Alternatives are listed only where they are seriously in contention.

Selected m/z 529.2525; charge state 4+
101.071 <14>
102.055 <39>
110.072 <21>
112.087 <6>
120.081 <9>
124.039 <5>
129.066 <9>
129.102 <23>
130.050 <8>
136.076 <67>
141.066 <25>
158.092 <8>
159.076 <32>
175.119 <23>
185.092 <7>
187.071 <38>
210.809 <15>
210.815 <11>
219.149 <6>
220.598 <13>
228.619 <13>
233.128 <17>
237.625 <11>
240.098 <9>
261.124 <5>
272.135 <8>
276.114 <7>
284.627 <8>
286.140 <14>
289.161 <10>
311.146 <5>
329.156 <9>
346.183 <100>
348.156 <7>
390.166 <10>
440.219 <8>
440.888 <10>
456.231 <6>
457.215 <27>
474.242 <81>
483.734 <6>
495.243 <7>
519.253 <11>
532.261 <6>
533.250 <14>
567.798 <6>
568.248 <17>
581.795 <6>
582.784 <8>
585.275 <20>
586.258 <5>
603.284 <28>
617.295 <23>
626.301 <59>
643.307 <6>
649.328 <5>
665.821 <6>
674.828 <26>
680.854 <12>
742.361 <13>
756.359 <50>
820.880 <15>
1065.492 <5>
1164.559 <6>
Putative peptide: GEVFLHNMHVSPYEQGNR, 99%
Chemical formula: C92H136N28O28S
Theoretical neutral mass: 2112.9800 Da
Explained intensity: 76%
Backbone bonds with an ion: 11 of 17
From protein: SsrA-binding protein (smpB, O32230)
Taxon: Bacillus subtilis
Fragment assignments: 101.071 is imm. Q | 102.055 is imm. E | 110.072 is imm. H | 112.087 is imm. R-NH3 | 120.081 is imm. F | 136.076 is imm. Y | 158.092 is y_1-NH3+ | 159.076 is a_2+ | 175.119 is y_1+ | 185.092 is internal SP | 187.071 is b_2+ | 233.128 is internal PY-CO | 237.625 is y_4++ | 261.124 is internal PY | 272.135 is y_2-NH3+ | 286.140 is b_3+ | 289.161 is y_2+ | 329.156 is y_3-NH3+ | 346.183 is y_3+ | 348.156 is internal SPY | 390.166 is internal PYE | 456.231 is y_4-H2O+ | 457.215 is y_4-NH3+ | 474.242 is y_4+ | 533.250 is b_9++ | 582.784 is b_10++ | 585.275 is y_5-H2O+ | 586.258 is y_5-NH3+ | 603.284 is y_5+ | 617.295 is b_11-H2O++ | 626.301 is b_11++ | 643.307 is y_16+++ | 665.821 is b_12-H2O++ | 674.828 is b_12++ | 756.359 is b_13++ | 820.880 is b_14++ | 1065.492 is b_9+ | 1164.559 is b_10+

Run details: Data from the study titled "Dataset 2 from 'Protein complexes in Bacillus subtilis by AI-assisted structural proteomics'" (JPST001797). The biological source of the sample is Bacillus subtilis subsp. subtilis str. 168. The sample: strain: 168; material: cell debris (insoluble fraction); treatment: in-cell crosslinking with DSSO; fraction: SCX 14. Cleavage enzyme: trypsin. These spectra were measured on Q Exactive HF.